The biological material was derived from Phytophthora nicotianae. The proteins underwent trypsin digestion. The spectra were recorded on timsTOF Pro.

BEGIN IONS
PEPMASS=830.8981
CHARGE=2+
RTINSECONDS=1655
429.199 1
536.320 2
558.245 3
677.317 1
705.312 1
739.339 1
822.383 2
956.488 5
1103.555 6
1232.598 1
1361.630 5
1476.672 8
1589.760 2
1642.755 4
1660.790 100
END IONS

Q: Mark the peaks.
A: 536.320 = y4, 956.488 = y8, 1103.555 = y9, 1232.598 = y10, 1361.630 = y11, 1476.672 = y12, 1589.760 = y13, 429.199 = b4, 558.245 = b5, 705.312 = b6, 677.317 = a6, 822.383 = prec-NH3^2, 1660.790 = prec

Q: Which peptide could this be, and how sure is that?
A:
1. AIDQ(+0.98)EFGSFENFKK, 99%